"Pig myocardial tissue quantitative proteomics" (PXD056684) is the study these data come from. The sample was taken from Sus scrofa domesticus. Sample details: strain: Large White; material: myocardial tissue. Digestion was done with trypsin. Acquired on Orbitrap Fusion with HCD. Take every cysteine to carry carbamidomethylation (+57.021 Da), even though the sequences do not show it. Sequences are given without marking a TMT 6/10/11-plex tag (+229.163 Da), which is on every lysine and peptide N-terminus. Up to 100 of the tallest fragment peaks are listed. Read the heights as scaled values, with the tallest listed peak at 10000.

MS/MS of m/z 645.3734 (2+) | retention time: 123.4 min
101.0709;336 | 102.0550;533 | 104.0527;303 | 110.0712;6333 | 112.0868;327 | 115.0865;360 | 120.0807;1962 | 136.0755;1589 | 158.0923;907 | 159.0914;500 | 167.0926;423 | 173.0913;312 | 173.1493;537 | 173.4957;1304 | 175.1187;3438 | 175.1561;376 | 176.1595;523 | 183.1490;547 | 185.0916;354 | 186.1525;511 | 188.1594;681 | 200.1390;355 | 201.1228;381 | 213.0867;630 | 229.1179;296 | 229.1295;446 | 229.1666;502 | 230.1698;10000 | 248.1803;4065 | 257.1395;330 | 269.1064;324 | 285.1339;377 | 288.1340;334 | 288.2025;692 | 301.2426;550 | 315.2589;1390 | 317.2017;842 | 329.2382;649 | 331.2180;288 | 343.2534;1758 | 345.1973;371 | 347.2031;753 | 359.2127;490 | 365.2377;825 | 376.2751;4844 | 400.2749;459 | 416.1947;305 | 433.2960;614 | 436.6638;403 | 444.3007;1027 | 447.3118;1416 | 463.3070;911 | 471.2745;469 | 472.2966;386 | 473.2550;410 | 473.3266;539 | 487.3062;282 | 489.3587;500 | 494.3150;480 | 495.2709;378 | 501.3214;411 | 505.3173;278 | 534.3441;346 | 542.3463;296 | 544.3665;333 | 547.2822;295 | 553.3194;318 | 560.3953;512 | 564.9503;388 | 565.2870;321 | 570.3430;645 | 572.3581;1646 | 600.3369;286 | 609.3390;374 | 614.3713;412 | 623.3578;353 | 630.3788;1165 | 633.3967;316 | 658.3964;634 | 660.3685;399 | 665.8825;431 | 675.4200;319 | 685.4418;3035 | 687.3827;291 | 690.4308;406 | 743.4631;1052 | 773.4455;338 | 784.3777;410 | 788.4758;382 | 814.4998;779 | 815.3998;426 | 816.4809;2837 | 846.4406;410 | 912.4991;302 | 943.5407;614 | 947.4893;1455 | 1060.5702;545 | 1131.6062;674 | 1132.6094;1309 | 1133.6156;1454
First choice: ITWLAETAR
Assignment confidence: very strong, 99%
Precursor error: -1.5 ppm
Share of listed intensity explained: 30%
Backbone bonds with an ion: 7 of 8
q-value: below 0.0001
Neutral mass: 1288.732 Da
Fragment ions:
* 102.0550 = immonium E
* 112.0868 = immonium R-NH3
* 158.0923 = y1-NH3
* 159.0914 = immonium W
* 175.1187 = y1
* 229.1295 = y2-NH3
* 230.1698 = intact tag
* 315.2589 = a1
* 343.2534 = b1
* 347.2031 = y3
* 444.3007 = b2
* 547.2822 = y5
* 630.3788 = b3
* 660.3685 = y6
* 743.4631 = b4
* 814.4998 = b5
* 846.4406 = y7
* 943.5407 = b6
* 947.4893 = y8